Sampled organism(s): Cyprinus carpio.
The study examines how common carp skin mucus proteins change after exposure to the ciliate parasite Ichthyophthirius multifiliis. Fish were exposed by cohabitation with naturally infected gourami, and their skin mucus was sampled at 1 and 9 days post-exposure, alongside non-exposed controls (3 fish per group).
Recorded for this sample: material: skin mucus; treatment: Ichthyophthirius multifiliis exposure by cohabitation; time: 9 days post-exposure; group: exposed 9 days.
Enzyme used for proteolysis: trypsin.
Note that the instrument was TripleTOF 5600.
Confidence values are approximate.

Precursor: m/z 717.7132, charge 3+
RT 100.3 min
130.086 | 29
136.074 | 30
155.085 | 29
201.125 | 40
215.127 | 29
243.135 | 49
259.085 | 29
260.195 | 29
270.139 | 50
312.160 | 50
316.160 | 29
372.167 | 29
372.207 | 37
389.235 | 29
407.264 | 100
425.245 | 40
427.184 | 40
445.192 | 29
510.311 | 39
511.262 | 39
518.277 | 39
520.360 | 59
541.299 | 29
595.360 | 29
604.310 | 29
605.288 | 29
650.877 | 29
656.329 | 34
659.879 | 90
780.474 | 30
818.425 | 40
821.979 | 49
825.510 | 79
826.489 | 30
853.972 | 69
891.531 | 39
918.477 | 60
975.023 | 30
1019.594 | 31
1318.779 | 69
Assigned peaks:
- y2 +LK, 260.20
- y3 +F, 407.26
- y7, 891.53
- y8 +K, 1019.59
- y8(2+), 510.31
- y10(2+) +GL, 595.36
- y11 +E, 1318.78
- y11(2+), 659.88
- y14(2+) +M[+15.9949]QI, 853.97
- y15(2+) +E, 918.48
- y16(2+) +L, 975.02
- b4, 445.19
- y1-NH3, 130.09
- y11-H2O(2+), 650.88
- b4-H2O, 427.18
- int LE, 243.14
Top hit: SDLEM[+15.9949]QIEGLKEELIFLK (very high)
Formula: C96H159N21O32S
Precursor mass error: -0.1 ppm
Share of listed intensity explained: 46%
Cleavages seen: 9 of 17
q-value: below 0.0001
Neutral mass: 2150.118 Da
Stretches of unproven order: S1-D2, M5-I7, G9-L10, E12-I15, L17-K18